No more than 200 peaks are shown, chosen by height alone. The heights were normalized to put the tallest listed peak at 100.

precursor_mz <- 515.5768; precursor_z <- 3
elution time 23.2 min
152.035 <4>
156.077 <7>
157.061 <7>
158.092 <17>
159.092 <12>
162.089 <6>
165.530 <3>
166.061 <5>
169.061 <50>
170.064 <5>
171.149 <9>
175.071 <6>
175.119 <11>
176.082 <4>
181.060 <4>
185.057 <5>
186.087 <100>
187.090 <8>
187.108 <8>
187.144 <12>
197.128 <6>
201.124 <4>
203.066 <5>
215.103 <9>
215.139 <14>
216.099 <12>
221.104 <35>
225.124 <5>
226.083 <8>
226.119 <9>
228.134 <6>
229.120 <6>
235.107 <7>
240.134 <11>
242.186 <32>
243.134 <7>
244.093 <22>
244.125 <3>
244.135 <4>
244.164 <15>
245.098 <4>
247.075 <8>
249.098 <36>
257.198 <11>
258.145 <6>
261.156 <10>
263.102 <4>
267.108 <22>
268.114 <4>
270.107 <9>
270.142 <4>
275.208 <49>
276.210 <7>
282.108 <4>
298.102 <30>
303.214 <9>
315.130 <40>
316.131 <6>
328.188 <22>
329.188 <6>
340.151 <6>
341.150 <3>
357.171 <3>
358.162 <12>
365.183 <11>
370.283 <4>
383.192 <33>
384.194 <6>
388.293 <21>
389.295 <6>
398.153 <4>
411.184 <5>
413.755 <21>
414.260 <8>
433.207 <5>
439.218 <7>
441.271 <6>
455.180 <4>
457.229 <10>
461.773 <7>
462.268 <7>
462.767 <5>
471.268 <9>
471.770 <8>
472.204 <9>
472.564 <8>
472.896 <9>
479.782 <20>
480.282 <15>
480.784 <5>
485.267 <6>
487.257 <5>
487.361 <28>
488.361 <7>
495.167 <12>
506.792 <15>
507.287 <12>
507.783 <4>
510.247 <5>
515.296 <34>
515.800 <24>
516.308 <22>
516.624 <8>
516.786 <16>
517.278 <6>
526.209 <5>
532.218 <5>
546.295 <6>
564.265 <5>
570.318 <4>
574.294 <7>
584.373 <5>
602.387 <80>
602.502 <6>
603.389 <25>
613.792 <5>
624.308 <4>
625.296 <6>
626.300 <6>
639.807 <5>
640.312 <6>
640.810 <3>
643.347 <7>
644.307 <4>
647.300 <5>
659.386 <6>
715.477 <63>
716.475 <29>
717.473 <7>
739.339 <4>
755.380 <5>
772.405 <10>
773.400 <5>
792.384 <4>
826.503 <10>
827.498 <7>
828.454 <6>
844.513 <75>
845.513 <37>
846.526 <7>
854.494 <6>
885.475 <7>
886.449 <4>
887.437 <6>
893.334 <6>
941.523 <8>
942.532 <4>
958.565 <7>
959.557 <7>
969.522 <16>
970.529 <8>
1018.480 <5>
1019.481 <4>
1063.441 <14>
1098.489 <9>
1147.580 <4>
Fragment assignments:
mz,ion
244.125,y4(2+)
249.098,b2-H2O
261.156,y2
267.108,b2
268.114,b2 13C
398.153,b3
472.564,y11(3+)
472.896,y11(3+) 13C
487.257,y4
495.167,b4-H2O
574.294,y9(2+)
639.807,y10(2+)
640.312,y10(2+) 13C
640.810,y10(2+) 13C2
643.347,y5
755.380,y6-NH3
772.405,y6
885.475,y7
1147.580,y9
Assignment: EHMDFLERPENK (confidence 90%)
Modified residues: none | Chemical formula: C66H101N19O22S | Calculated monoisotopic mass: 1543.7089 Da | Error: -0.2 ppm | Order not fixed by the main ion series: D4-F5, P9-E10, N11-K12
Likely co-fragmented peptide: ANELDVLKK, 2+, precursor 515.30. Ions: b2 186.087, y2 275.208, b3 315.130, y3 388.293, y4 487.361, y5 602.387, y6 715.477, y7 844.513

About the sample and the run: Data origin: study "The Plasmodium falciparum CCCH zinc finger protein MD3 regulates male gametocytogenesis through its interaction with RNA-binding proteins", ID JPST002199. enzyme=trypsin. The data were collected using HCD fragmentation.